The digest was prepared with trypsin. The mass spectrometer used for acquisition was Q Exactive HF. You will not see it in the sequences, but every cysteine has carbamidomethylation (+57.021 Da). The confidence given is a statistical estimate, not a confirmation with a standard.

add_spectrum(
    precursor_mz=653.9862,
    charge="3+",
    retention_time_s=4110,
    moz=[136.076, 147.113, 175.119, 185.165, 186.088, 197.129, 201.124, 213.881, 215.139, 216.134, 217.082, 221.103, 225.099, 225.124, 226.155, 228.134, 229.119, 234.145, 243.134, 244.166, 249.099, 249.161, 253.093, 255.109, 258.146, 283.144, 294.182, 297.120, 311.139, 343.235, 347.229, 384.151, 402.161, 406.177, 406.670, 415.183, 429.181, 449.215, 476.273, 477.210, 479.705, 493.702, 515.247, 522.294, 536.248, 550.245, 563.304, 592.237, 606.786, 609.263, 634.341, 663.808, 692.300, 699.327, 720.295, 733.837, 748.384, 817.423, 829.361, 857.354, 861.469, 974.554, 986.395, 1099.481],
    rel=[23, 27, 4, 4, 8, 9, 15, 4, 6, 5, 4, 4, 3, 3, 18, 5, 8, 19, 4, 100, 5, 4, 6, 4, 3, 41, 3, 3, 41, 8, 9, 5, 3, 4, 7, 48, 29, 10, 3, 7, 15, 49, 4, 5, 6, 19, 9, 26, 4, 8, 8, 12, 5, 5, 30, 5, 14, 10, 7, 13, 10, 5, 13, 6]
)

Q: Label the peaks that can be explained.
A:
147.113 y1
234.145 y2
347.229 y3
476.273 y4
563.304 y5
634.341 y6
748.384 y7
861.469 y8
974.554 y9
225.124 b2
477.210 b4
592.237 b5
720.295 b6
857.354 b7
429.181 b7^2
986.395 b8
493.702 b8^2
1099.481 b9
550.245 b9^2
606.786 b10^2
663.808 b11^2
699.327 b12^2
216.134 y2-H2O
733.837 b13-H2O^2
197.129 a2
449.215 a4
692.300 a6
829.361 a7
186.088 int(NA)
201.124 int(LS)
215.139 int(EL-CO)
217.082 int(SE)
225.099 int(DH-CO)
228.134 int(LN)
229.119 int(ID)
243.134 int(EL)
253.093 int(DH)
402.161 int(NASE)

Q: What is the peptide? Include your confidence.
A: {"[Gln->pyro-Glu]-QIDHDQHELLNASELSK": "99%"}

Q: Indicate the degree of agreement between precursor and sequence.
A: m/z (calc) = 653.9851; error = +1.7 ppm.

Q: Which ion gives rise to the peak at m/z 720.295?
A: Identity of m/z 720.295: b6 - the first 6 residues (QIDHDQ), charge 1+.